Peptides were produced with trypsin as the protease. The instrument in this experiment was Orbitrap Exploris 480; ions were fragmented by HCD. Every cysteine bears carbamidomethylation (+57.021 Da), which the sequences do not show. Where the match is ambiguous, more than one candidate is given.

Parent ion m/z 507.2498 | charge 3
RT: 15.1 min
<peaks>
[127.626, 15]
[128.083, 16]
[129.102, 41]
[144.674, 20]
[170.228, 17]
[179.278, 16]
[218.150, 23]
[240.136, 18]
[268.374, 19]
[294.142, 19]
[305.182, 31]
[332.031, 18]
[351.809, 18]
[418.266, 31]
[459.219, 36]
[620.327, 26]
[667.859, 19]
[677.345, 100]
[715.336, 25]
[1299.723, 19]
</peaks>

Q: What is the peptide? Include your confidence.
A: KQSDQQQGSDLSAK
How sure: confident, 99%
Lower-ranked matches: none close

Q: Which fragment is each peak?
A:
- 129.102: y1-H2O
- 218.150: y2
- 240.136: b2-NH3
- 294.142: b5^2
- 305.182: y3
- 418.266: y4
- 459.219: b4
- 620.327: y6
- 677.345: y7
- 715.336: b6

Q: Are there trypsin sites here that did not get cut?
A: 1, on the C-terminal side of K1.

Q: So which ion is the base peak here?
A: m/z 677.345 is labelled y7, which refers to the last 7 residues (GSDLSAK), charge 1+.

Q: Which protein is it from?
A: histone acetyltransferase (LOC113501652, A0A7E5WDX3), residues 1543 to 1556.

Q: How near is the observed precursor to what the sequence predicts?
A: Error +0.1 ppm vs. calculated m/z 507.2497.